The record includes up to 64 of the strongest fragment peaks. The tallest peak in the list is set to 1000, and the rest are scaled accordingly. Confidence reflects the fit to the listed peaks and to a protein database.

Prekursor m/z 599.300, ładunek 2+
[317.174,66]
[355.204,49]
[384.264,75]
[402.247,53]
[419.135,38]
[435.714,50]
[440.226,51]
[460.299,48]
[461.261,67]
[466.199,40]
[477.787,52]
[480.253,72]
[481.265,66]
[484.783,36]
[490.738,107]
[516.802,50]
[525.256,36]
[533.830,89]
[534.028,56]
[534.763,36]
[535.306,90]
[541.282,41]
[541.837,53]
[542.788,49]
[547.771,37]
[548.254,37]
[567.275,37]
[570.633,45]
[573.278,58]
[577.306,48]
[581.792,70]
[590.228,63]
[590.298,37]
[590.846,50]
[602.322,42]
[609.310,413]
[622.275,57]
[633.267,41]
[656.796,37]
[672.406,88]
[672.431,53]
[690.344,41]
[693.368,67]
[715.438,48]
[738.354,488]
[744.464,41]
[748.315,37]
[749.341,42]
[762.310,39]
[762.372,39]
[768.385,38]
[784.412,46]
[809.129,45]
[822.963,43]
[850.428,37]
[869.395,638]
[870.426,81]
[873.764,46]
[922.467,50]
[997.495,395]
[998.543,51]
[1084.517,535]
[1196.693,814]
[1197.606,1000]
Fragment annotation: 490.738 = y8-NH3++, 590.298 = prec-H2O++, 609.310 = y5+, 738.354 = y6+, 869.395 = y7+, 997.495 = y8+, 1084.517 = y9+, 1197.606 = prec+
Best match: LSKMEEFTGR
Confidence: probable
Competing matches: none in contention
Cleavages seen: 5 of 9; Order not shown by the fragments: E6-R10

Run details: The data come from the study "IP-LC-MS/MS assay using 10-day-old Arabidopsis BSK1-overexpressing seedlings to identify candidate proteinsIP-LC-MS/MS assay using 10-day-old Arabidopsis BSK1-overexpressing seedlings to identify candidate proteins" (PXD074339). Source organism: Arabidopsis thaliana. Conditions of this sample: material: seedlings; time: 10 days; extract: anti-GFP immunoprecipitation. The digestion used trypsin. Instrument: timsTOF Pro; fragmentation: CID.